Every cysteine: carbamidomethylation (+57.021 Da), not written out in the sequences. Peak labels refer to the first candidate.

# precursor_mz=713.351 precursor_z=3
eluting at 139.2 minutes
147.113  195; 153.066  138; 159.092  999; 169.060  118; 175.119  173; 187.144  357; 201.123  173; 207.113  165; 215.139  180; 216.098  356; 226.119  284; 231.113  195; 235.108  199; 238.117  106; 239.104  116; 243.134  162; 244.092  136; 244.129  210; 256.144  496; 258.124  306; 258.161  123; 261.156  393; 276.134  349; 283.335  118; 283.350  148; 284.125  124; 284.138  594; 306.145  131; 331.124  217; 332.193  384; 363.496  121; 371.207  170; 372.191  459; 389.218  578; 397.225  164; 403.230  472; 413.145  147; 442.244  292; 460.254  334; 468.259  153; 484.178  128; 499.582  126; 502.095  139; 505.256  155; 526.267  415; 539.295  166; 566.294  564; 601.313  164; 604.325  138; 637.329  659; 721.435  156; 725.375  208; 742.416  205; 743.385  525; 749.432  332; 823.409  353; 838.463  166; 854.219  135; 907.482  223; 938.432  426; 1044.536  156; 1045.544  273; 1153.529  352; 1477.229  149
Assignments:
- y1, 147.113
- imm(W), 159.092
- internal AY-CO, 207.113
- internal IE-CO, 215.139
- internal SQ, 216.098
- internal AY, 235.108
- internal IE, 243.134
- internal QD, 244.092
- y2-NH3, 244.129
- internal PW-CO, 256.144
- b2-H2O, 258.124
- y2, 261.156
- b2, 276.134
- internal PW, 284.138
- internal AYA, 306.145
- internal SQD, 331.124
- y3, 332.193
- b3-H2O, 371.207
- b3-NH3, 372.191
- b3, 389.218
- internal PWI, 397.225
- y4, 403.230
- b4-H2O, 442.244
- b4, 460.254
- internal LAPW, 468.259
- internal PWIE, 526.267
- b5-H2O, 539.295
- y5, 566.294
- y6, 637.329
- b6-H2O, 725.375
- b6, 743.385
- y7, 823.409
- b7-H2O, 838.463
- y8, 938.432
- y10, 1153.529
Leading candidate: QFLAPWIESQDWAYAANK
Conf.: confident
Elemental formula: C101H140N24O28
Calculated monoisotopic mass: 2137.0269 Da
Protein match: Signal transducer and activator of transcription (stat3, A0A8C4NU05)
Location: 32-49
Species: Dicentrarchus labrax
Measured neutral mass: 2137.031 Da
Residues whose order the peaks leave open: Q1-F2, P5-W6, I7-E8, S9-Q10

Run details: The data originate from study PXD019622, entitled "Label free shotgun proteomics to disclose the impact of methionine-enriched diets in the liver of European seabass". The specimen is from Dicentrarchus labrax. Conditions of this sample: material: liver; time: 85 days of feeding. Digestion enzyme: trypsin. Run on Q Exactive.